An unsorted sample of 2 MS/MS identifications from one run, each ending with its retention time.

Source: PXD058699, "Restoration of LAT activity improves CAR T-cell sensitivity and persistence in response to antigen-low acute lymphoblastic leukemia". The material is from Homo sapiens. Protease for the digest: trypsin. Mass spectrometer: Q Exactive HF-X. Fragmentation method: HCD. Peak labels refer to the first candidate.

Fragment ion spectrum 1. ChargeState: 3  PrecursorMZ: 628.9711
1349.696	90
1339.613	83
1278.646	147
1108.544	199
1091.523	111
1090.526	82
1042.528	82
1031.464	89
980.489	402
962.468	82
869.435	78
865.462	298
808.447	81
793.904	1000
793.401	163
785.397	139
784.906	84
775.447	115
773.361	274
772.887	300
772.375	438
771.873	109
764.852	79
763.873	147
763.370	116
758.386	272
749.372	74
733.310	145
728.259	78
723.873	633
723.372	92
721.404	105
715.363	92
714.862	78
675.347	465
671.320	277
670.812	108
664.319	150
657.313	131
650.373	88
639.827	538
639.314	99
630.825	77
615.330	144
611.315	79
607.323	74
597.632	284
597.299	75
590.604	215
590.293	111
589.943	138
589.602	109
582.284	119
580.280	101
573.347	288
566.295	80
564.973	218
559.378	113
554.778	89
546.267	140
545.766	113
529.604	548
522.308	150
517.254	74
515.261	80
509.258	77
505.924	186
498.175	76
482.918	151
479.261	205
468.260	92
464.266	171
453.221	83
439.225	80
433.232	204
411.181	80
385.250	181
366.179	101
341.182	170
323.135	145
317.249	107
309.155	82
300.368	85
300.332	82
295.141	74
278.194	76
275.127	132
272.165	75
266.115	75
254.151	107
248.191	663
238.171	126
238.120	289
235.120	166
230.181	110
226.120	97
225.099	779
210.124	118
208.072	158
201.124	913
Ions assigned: y(2) at 248.191 | y(3) at 385.250 | y(4) at 522.308 | y(5) at 650.373 | y(6) at 721.404 | y(7) at 808.447 | y(8) at 865.462 | y(8)(2+) at 433.232 | y(9) at 980.489 | y(10) at 1108.544 | y(10)(2+) at 554.778 | y(11)(2+) at 611.315 | y(12) at 1278.646 | y(12)(2+) at 639.827 | y(13) at 1349.696 | y(13)(2+) at 675.347 | y(14)(2+) at 723.873 | b(2) at 201.124 | b(3) at 272.165 | y(2)-H2O at 230.181 | y(9)-H2O at 962.468 | y(10)-H2O at 1090.526 | y(10)-NH3 at 1091.523 | y(10)-H2O(2+) at 545.766 | y(10)-NH3(2+) at 546.267 | y(12)-H2O(2+) at 630.825 | y(14)-H2O(2+) at 714.862 | y(14)-NH3(2+) at 715.363 | y(15)-H3PO4(2+) at 758.386 | y(16)-H3PO4(2+) at 793.904 | b(3)-H2O at 254.151 | b(4)-H3PO4 at 341.182 | b(7)-H3PO4 at 566.295 | internal-PAG at 226.120 | internal-HP at 235.120 | internal-HH at 275.127 | internal-PAGLQD at 582.284
Peptide: SLAS(+79.97)PAGLQDGSAQHHPK(+4.03) - very high, 99%
Eluted at 33.5 min

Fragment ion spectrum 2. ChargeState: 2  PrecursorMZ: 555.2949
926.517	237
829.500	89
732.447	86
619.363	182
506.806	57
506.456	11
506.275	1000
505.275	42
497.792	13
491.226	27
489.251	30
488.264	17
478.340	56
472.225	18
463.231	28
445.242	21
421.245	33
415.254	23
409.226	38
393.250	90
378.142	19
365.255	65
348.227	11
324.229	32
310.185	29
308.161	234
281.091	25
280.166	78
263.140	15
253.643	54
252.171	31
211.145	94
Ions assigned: y(5) at 409.226 | y(6) at 506.275 | y(6)(2+) at 253.643 | y(7) at 619.363 | y(7)(2+) at 310.185 | y(8) at 732.447 | y(9) at 829.500 | y(9)(2+) at 415.254 | b(2) at 281.091 | b(3) at 378.142 | b(4) at 491.226 | y(6)-NH3 at 489.251 | b(3)-H3PO4 at 280.166 | b(4)-H3PO4 at 393.250 | a(4) at 463.231 | internal-PL at 211.145 | internal-PLL at 324.229
Peptide: LS(+79.97)PLLPGGGGR(+6.02) - very high, 99%
Eluted at 68.2 min